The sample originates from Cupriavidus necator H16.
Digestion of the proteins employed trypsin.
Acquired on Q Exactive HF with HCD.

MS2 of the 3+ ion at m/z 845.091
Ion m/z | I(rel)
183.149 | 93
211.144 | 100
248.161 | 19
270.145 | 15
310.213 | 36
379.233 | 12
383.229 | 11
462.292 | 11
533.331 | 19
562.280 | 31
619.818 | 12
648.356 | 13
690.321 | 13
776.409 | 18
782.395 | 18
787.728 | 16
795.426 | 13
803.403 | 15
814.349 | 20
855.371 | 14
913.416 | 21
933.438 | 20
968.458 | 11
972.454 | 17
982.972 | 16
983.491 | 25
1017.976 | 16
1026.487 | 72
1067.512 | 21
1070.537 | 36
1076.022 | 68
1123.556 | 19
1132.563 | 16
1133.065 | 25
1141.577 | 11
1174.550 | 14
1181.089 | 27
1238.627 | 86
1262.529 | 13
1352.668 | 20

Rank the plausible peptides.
{"TAPLVSVDFNHNPASSTFDATLTK": "secure"}

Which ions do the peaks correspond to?
248.161 -> y(2), 462.292 -> y(4), 533.331 -> y(5), 648.356 -> y(6), 795.426 -> y(7), 1070.537 -> y(10), 1141.577 -> y(11), 1238.627 -> y(12), 619.818 -> y(12)(2+), 1352.668 -> y(13), 933.438 -> y(17)(2+), 982.972 -> y(18)(2+), 1026.487 -> y(19)(2+), 1076.022 -> y(20)(2+), 1132.563 -> y(21)(2+), 1181.089 -> y(22)(2+), 787.728 -> y(22)(3+), 270.145 -> b(3), 383.229 -> b(4), 1123.556 -> y(11)-18, 562.280 -> y(11)-18(2+), 1017.976 -> y(19)-17(2+), 1067.512 -> y(20)-17(2+), 183.149 -> PL-28 internal, 211.144 -> PL internal, 310.213 -> PLV internal, 1133.065 -> y(21)(2+) M+1